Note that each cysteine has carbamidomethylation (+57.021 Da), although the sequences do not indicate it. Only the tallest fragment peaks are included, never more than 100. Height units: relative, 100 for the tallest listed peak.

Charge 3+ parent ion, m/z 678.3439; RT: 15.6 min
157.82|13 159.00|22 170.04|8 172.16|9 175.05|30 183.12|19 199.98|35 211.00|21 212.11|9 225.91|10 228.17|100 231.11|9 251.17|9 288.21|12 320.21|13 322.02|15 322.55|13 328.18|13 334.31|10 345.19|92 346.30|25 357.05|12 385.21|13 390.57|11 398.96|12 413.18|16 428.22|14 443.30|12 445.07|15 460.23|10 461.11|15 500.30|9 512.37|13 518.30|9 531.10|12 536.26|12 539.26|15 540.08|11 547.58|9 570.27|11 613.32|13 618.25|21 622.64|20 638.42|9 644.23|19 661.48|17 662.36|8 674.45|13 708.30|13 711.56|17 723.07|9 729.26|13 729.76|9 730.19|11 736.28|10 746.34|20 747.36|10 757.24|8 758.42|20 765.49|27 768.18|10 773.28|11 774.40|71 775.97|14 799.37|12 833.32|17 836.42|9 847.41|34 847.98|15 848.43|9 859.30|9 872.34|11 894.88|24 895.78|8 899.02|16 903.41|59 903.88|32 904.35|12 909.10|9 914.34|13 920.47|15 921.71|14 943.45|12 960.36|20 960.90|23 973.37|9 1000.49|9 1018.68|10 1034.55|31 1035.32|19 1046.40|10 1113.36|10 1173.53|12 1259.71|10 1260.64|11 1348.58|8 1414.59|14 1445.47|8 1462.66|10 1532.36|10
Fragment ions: 175.05 -> y(1) +R, 288.21 -> y(2) +L, 345.19 -> y(3) +G, 460.23 -> y(4) +D, 618.25 -> y(6) +SA, 746.34 -> y(7) +Q, 833.32 -> y(8) +S, 920.47 -> y(9) +S, 1034.55 -> y(10) +N, 765.49 -> y(14)²⁺, 903.41 -> y(16)²⁺ +IY, 960.90 -> y(17)²⁺ +N, 228.17 -> b(2) +LN, 774.40 -> b(6), 500.30 -> b(8)²⁺ +PQ, 644.23 -> b(11)²⁺ +NSS, 708.30 -> b(12)²⁺ +Q, 328.18 -> y(3)-NH3, 199.98 -> a(2), 747.36 -> y(7) M+1
Best hit: LNIYRNPQNSSQSADGLR
Confidence: very high
Modifications: none
Bond coverage: 13 of 17
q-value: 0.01
Species: Homo sapiens
Specificity: one end was not made by the enzyme
Residues whose order the peaks leave open: I3-Y4, R5-N6, P7-Q8, S13-A14

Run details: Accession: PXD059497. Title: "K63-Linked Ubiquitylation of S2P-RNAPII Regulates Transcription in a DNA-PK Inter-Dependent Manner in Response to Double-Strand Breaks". Species sampled: Homo sapiens. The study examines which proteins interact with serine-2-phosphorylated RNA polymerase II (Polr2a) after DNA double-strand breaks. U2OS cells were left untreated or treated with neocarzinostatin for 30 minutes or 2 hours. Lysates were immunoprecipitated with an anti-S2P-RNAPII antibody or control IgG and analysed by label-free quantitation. Experimental condition: strain: U2OS; material: cell lysate immunoprecipitate; treatment: neocarzinostatin; time: 30 min; antibody: S2P-RNAPII; extract: immunoprecipitation, on-bead digestion. The protease here was trypsin. Acquired on Orbitrap Fusion Lumos with HCD. Fragment m/z values are accurate only to about 0.5.